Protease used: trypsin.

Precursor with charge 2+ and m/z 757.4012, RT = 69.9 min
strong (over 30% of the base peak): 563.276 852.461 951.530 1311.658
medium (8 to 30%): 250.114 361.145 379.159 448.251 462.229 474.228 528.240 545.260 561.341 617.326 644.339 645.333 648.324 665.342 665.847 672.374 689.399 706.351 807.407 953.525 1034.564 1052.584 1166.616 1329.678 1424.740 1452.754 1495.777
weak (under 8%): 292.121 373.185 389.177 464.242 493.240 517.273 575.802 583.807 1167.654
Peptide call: AIYNTVYQLMAVK
Estimated confidence: 99%
Calculated monoisotopic mass: 1512.8010 Da | Error: -8.7 ppm | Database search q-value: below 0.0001 | Order not shown by the fragments: A1-I2, M10-K13
Fragment ions: {"y4": 448.251, "y5": 561.341, "y6": 689.399, "y7": 852.461, "y8": 951.530, "y9": 1052.584, "y10": 1166.616, "y10++": 583.807, "y11": 1329.678, "y11++": 665.342, "b4": 462.229, "b5": 563.276, "y6-NH3": 672.374, "y9-H2O": 1034.564, "y11-H2O": 1311.658, "y12-H2O": 1424.740, "b5-H2O": 545.260, "b6-H2O": 644.339, "b6-NH3": 645.333, "b7-H2O": 807.407, "internal YNT-H2O": 361.145, "internal QLM": 373.185, "internal YNT": 379.159, "y11++ iso1": 665.847}